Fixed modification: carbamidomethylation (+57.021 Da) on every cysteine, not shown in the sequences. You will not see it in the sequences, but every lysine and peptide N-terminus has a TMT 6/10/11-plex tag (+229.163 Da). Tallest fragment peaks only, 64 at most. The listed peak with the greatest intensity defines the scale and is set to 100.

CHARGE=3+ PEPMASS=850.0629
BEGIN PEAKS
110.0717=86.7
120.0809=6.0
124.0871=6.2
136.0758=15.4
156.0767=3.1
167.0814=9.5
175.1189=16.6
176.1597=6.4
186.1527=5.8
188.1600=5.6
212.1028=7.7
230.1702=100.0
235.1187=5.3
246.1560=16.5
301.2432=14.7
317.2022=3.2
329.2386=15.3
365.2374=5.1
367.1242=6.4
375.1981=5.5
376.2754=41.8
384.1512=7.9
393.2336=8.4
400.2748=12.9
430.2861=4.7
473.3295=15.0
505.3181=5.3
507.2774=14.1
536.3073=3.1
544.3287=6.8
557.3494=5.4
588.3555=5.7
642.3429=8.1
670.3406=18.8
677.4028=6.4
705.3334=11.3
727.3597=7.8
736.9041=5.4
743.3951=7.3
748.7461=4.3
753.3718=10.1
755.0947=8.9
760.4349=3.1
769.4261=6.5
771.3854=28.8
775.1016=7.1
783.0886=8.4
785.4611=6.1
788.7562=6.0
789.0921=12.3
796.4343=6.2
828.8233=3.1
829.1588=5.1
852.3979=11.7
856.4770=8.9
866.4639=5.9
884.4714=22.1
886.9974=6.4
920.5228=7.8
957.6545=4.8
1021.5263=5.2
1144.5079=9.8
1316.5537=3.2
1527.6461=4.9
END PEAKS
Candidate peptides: {"YNYTLHPNGDYEFGLCEAR": "firm, 99%"}
Modified residues: only the fixed ones | Error: -0.9 ppm | Share of listed intensity explained: 61% | Protein match: Alanine--tRNA ligase, mitochondrial (Aars2, Q14CH7) | Protein positions: 511-529 | Species: Mus musculus | Neutral mass: 2547.167 Da | Order taken from the database: P7-N8, G9-D10, Y11-E12, G14-C16
Assignments:
110.0717  immonium H
120.0809  immonium F
136.0758  immonium Y
175.1189  y1
212.1028  int(PN)
230.1702  cleaved tag
235.1187  int(HP)
246.1560  y2
365.2374  a1
375.1981  y3
384.1512  int(PNGD)
393.2336  b1
507.2774  b2
642.3429  a3
670.3406  b3
705.3334  y6
743.3951  a4
753.3718  b4-H2O
771.3854  b4
852.3979  y7
856.4770  a5
866.4639  b5-H2O
884.4714  b5
1021.5263  b6
1144.5079  y9
1316.5537  y11
1527.6461  y13

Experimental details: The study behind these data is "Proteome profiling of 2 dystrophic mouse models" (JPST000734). The biological source of the sample is Mus musculus. Conditions of this sample: strain: C57BL/6 background; material: tibialis anterior muscle; health: mixed: healthy and Duchenne muscular dystrophy models; multiplexed genotypes: wild type, mdx, mdx52 (3 mice each); fraction: IEF fraction 64. Protease: trypsin. Mass spectrometer: Q Exactive. Fragmentation method: HCD.